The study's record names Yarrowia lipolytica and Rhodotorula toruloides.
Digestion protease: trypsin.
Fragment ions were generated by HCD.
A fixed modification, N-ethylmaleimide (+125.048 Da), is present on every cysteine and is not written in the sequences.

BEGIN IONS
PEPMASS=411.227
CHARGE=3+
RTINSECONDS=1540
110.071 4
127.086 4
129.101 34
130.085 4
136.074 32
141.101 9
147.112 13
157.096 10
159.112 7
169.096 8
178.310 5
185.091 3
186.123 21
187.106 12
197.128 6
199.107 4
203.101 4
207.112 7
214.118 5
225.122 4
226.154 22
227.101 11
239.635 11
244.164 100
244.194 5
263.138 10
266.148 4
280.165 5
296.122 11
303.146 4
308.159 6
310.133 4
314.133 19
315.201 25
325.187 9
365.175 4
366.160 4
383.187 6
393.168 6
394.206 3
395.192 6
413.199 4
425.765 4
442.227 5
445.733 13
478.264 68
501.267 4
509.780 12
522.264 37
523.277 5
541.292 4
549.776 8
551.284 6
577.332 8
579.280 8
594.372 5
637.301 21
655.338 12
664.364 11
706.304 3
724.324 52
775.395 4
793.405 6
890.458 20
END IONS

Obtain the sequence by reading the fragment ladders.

Precursor m/z 411.227 at 3+ works out to 1230.659 Da neutral mass.

y fragments, read from the C-terminus, starting with one water and one proton (19.018):
y1 147.112: +128.094 = K
y2 244.164: +97.052 = P
y3 315.201: +71.037 = A
y4 478.264: +163.063 = Y
y5 577.332: +99.068 = V
y6 664.364: +87.032 = S
y7 793.405: +129.041 = E
y8 890.458: +97.053 = P
From the last y ion to the whole peptide (MH+): 341.21 = a stretch of undetermined residues

Here is the b series, read from the N-terminus and starting from a proton (1.007):
b2 214.118: +213.111 = a gap that may be G + R, or N + V (this step gives no order)
b ion 655.338: +441.220 = a stretch of undetermined residues

Across the two ladders, b 214.118 to the complement of y 890.458: 128.10 = K

Result: [gap 213.111]KPESVYAPK, incomplete where a mass is shown.

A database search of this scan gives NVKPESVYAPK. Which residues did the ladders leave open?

213.111 = NV (calculated 213.111)
Whole peptide: calculated 1230.661 Da, measured 1230.659.

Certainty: 0.99
Fragment ions: [(129.101, "y1-H2O"), (130.085, "y1-NH3"), (136.074, "Y immonium"), (141.101, "internal AP-CO"), (147.112, "y1"), (159.112, "internal SV-CO"), (169.096, "internal AP"), (186.123, "a2"), (187.106, "internal SV"), (199.107, "internal PE-CO"), (214.118, "b2"), (226.154, "y2-H2O"), (227.101, "internal PE"), (239.635, "y4²⁺"), (244.164, "y2"), (263.138, "internal VY"), (296.122, "internal PES-H2O"), (314.133, "internal PES"), (315.201, "y3"), (325.187, "b3-NH3"), (413.199, "internal PESV"), (442.227, "internal KPES"), (445.733, "y8²⁺"), (478.264, "y4"), (501.267, "y9-NH3²⁺"), (509.780, "y9²⁺"), (551.284, "b5-NH3"), (577.332, "y5"), (655.338, "b6"), (664.364, "y6"), (775.395, "y7-H2O"), (793.405, "y7"), (890.458, "y8")]